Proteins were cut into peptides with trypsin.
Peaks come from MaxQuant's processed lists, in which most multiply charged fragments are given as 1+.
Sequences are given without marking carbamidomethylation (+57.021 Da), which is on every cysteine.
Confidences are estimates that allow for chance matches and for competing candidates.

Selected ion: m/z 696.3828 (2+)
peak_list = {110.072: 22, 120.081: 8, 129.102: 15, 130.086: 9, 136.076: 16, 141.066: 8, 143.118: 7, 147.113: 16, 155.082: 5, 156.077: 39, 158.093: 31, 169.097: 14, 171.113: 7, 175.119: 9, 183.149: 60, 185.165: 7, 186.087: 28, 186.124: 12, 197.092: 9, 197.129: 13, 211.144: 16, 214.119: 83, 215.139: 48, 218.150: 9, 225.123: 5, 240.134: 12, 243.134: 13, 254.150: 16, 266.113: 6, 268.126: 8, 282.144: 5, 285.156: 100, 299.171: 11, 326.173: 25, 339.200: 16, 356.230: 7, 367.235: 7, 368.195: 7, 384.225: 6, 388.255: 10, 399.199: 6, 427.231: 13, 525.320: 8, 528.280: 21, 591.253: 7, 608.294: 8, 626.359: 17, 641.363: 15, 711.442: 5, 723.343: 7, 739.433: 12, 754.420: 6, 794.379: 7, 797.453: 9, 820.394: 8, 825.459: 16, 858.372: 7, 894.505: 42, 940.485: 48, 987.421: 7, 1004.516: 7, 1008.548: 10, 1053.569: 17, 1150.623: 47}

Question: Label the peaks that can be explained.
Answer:
| m/z | ion |
|---|---|
| 110.072 | imm. H |
| 156.077 | y1 |
| 186.124 | a2 |
| 197.092 | b2-NH3 |
| 214.119 | b2 |
| 254.150 | PGV internal |
| 285.156 | b3 |
| 356.230 | a4 |
| 367.235 | PGVI internal |
| 368.195 | VNPG internal |
| 384.225 | b4 |
| 399.199 | NAVN internal |
| 427.231 | y4 |
| 528.280 | y5 |
| 641.363 | y6 |
| 797.453 | y8 |
| 894.505 | y9 |
| 1008.548 | y10 |

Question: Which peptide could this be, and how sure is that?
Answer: VNAVNPGVITTGIH
Chance of being right: 99%

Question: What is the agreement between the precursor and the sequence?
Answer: The theoretical value, m/z 696.3857, yields a relative error of -4.2 ppm.

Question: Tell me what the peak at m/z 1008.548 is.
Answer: The ion observed at m/z 1008.548 is y10. It represents the last 10 residues (NPGVITTGIH), charge 1+.

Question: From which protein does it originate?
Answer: 3-oxoacyl-[acyl-carrier-protein] reductase FabG-like (LOC118268206, A0A2H1WLI7, Spodoptera frugiperda), residues 180 to 193.

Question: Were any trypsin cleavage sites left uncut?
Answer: No, none.